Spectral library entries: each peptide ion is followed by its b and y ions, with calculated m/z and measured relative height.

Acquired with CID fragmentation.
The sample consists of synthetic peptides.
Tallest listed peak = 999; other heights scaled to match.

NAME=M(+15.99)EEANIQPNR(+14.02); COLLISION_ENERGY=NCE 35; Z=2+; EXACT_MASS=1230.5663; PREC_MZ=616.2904
• 189.135 (20) <y1>
• 277.085 (80) <b2>
• 303.178 (20) <y2>
• 400.230 (999) <y3>
• 406.128 (150) <b3>
• 477.165 (100) <b4>
• 478.251 (60) <y8^2>
• 528.289 (659) <y4>
• 542.773 (20) <y9^2>
• 591.208 (70) <b5>
• 641.373 (150) <y5>
• 704.292 (230) <b6>
• 755.416 (110) <y6>
• 826.453 (110) <y7>
• 832.351 (190) <b7>
• 955.496 (30) <y8>

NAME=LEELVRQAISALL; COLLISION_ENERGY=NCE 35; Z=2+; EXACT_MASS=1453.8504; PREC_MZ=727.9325
• 245.186 (50) <y2>
• 316.223 (20) <y3>
• 372.177 (10) <b3>
• 403.255 (90) <y4>
• 470.267 (10) <b8^2>
• 485.261 (10) <b4>
• 516.339 (40) <y5>
• 526.809 (80) <b9^2>
• 570.325 (190) <b10^2>
• 584.329 (50) <b5>
• 587.376 (40) <y6>
• 605.843 (999) <b11^2>
• 662.385 (679) <b12^2>
• 671.390 (60) <y12^2>
• 715.435 (30) <y7>
• 740.430 (40) <b6>
• 868.489 (40) <b7>
• 871.536 (60) <y8>
• 939.526 (100) <b8>
• 970.604 (20) <y9>
• 1052.610 (400) <b9>
• 1139.642 (70) <b10>
• 1210.679 (260) <b11>
• 1212.731 (20) <y11>

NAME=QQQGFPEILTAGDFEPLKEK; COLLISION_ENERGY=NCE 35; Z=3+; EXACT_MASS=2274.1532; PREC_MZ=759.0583
• 445.753 (60) <y7^2>
• 531.777 (20) <y9^2>
• 567.295 (20) <y10^2>
• 589.273 (40) <b5>
• 614.387 (70) <y5>
• 617.819 (40) <y11^2>
• 674.361 (30) <y12^2>
• 730.903 (40) <y13^2>
• 743.430 (20) <y6>
• 843.951 (999) <y15^2>
• 890.498 (20) <y7>
• 917.485 (110) <y16^2>
• 945.996 (320) <y17^2>
• 1000.510 (10) <b18^2>
• 1005.525 (30) <y8>
• 1010.025 (180) <y18^2>
• 1062.547 (80) <y9>
• 1065.031 (10) <b19^2>
• 1074.055 (20) <y19^2>
• 1133.584 (30) <y10>
• 1234.631 (40) <y11>

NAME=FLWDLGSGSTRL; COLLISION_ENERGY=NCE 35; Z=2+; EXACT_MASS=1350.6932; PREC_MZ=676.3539
• 261.160 (180) <b2>
• 288.203 (60) <y2>
• 389.251 (100) <y3>
• 447.239 (130) <b3>
• 476.283 (120) <y4>
• 533.304 (410) <y5>
• 546.278 (999) <y10^2>
• 562.266 (290) <b4>
• 602.820 (190) <y11^2>
• 610.807 (979) <b11^2>
• 620.336 (509) <y6>
• 732.372 (140) <b6>
• 790.442 (420) <y8>
• 819.404 (150) <b7>
• 876.425 (80) <b8>
• 905.469 (500) <y9>
• 963.457 (40) <b9>
• 1064.505 (20) <b10>
• 1091.548 (689) <y10>
• 1220.606 (20) <b11>

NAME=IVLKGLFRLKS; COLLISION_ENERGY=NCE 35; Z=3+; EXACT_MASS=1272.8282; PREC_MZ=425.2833
• 213.160 (120) <b2>
• 234.145 (10) <y2>
• 326.244 (20) <b3>
• 382.245 (20) <y6^2>
• 410.756 (80) <y7^2>
• 474.803 (140) <y8^2>
• 531.345 (999) <y9^2>
• 580.879 (220) <y10^2>
• 584.900 (260) <b10^2>
• 650.398 (30) <y5>
• 820.504 (100) <y7>

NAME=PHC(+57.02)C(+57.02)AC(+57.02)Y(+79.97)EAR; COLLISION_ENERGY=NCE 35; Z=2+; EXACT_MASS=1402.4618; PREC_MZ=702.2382
• 235.119 (280) <b2>
• 246.156 (70) <y2>
• 375.199 (20) <y3>
• 393.628 (10) <b6^2>
• 395.150 (70) <b3>
• 515.142 (10) <b7^2>
• 555.180 (100) <b4>
• 579.664 (30) <b8^2>
• 585.182 (60) <y8^2>
• 615.182 (70) <b9^2>
• 618.228 (70) <y4>
• 626.217 (50) <b5>
• 653.712 (999) <y9^2>
• 778.259 (50) <y5>
• 786.248 (20) <b6>
• 849.296 (110) <y6>
• 1009.327 (130) <y7>
• 1029.278 (20) <b7>
• 1158.320 (170) <b8>
• 1169.357 (240) <y8>
• 1229.357 (40) <b9>

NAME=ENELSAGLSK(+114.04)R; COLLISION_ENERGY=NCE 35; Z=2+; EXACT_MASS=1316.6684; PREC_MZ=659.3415
• 244.093 (50) <b2>
• 337.701 (100) <y5^2>
• 373.135 (140) <b3>
• 416.735 (20) <y7^2>
• 417.257 (190) <y2>
• 473.277 (50) <y8^2>
• 486.219 (90) <b4>
• 504.289 (709) <y3>
• 537.799 (140) <y9^2>
• 572.286 (30) <b10^2>
• 573.251 (80) <b5>
• 594.820 (150) <y10^2>
• 617.373 (220) <y4>
• 644.289 (100) <b6>
• 674.394 (999) <y5>
• 701.310 (40) <b7>
• 745.432 (549) <y6>
• 814.394 (130) <b8>
• 832.464 (989) <y7>
• 901.426 (20) <b9>
• 945.548 (240) <y8>
• 1074.590 (50) <y9>
• 1143.564 (50) <b10>

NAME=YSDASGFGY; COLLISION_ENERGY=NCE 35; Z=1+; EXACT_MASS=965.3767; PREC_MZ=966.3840
• 366.130 (30) <b3>
• 386.171 (30) <y3>
• 437.167 (61) <b4>
• 443.193 (40) <y4>
• 524.199 (121) <b5>
• 530.225 (232) <y5>
• 581.220 (141) <b6>
• 601.262 (101) <y6>
• 716.289 (91) <y7>
• 728.289 (999) <b7>
• 785.310 (464) <b8>
• 803.321 (30) <y8>

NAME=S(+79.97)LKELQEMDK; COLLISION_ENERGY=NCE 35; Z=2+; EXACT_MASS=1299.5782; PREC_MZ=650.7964
• 262.140 (90) <y2>
• 390.189 (10) <b6^2>
• 393.180 (180) <y3>
• 409.185 (20) <b3>
• 454.710 (20) <b7^2>
• 510.755 (549) <y8^2>
• 520.230 (20) <b8^2>
• 522.223 (210) <y4>
• 538.227 (40) <b4>
• 567.297 (679) <y9^2>
• 577.744 (20) <b9^2>
• 763.365 (310) <y6>
• 779.370 (30) <b6>
• 892.408 (999) <y7>
• 908.412 (30) <b7>
• 1020.503 (50) <y8>
• 1039.453 (40) <b8>
• 1154.480 (80) <b9>

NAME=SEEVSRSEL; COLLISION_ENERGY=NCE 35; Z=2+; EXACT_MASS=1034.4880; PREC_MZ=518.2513
• 217.082 (679) <b2>
• 261.145 (30) <y2>
• 344.667 (20) <b6^2>
• 346.124 (440) <b3>
• 348.177 (130) <y3>
• 388.183 (30) <b7^2>
• 410.214 (90) <y7^2>
• 445.193 (430) <b4>
• 452.704 (979) <b8^2>
• 474.735 (20) <y8^2>
• 504.278 (180) <y4>
• 532.225 (60) <b5>
• 591.310 (999) <y5>
• 688.326 (380) <b6>
• 690.378 (609) <y6>
• 775.358 (150) <b7>
• 819.421 (969) <y7>
• 904.401 (559) <b8>

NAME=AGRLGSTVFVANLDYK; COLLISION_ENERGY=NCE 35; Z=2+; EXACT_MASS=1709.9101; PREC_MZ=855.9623
• 285.167 (20) <b3>
• 310.176 (270) <y2>
• 371.714 (20) <b8^2>
• 398.251 (20) <b4>
• 425.203 (50) <y3>
• 445.248 (20) <b9^2>
• 485.256 (30) <y8^2>
• 494.782 (30) <b10^2>
• 530.301 (20) <b11^2>
• 538.287 (60) <y4>
• 542.305 (20) <b6>
• 585.314 (10) <y10^2>
• 587.322 (20) <b12^2>
• 628.830 (40) <y11^2>
• 643.352 (90) <b7>
• 652.330 (120) <y5>
• 657.340 (20) <y12^2>
• 701.378 (40) <b14^2>
• 713.882 (30) <y13^2>
• 723.367 (240) <y6>
• 742.421 (420) <b8>
• 782.910 (40) <b15^2>
• 791.933 (80) <y14^2>
• 820.444 (40) <y15^2>
• 822.436 (120) <y7>
• 889.489 (190) <b9>
• 969.504 (150) <y8>
• 988.557 (390) <b10>
• 1059.595 (230) <b11>
• 1068.572 (40) <y9>
• 1169.620 (30) <y10>
• 1173.637 (130) <b12>
• 1256.652 (20) <y11>
• 1286.722 (160) <b13>
• 1313.674 (30) <y12>
• 1401.749 (999) <b14>
• 1426.758 (40) <y13>
• 1564.812 (150) <b15>
• 1582.859 (30) <y14>